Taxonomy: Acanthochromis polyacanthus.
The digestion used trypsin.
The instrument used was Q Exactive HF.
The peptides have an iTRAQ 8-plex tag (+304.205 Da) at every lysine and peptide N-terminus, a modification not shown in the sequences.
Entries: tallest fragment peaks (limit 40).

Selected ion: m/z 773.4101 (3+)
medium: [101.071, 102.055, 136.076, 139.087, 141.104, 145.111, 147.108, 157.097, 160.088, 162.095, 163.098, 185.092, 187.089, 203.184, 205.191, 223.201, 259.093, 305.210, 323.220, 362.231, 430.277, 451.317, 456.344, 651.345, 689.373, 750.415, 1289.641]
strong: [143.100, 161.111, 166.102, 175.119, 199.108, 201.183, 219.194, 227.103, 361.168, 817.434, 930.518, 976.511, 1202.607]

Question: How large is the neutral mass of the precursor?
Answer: The value is 2317.208 Da, the product of (m/z − 1.00728) and 3.

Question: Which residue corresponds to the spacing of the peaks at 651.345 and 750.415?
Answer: gap=99.070; residue=valine (V); residue mass=99.068

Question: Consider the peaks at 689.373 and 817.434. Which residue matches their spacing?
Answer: The match is glutamine (Q): gap 128.061, residue mass 128.059.

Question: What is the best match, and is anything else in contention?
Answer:
1. GPTEQLVSPEPEVYAIER (0.99)

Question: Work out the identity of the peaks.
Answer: 101.071: immonium Q, 102.055: immonium E, 136.076: immonium Y, 175.119: y1, 305.210: tag ion, 362.231: b1, 651.345: y5, 689.373: b4, 750.415: y6, 817.434: b5, 930.518: b6, 976.511: y8, 1202.607: y10, 1289.641: y11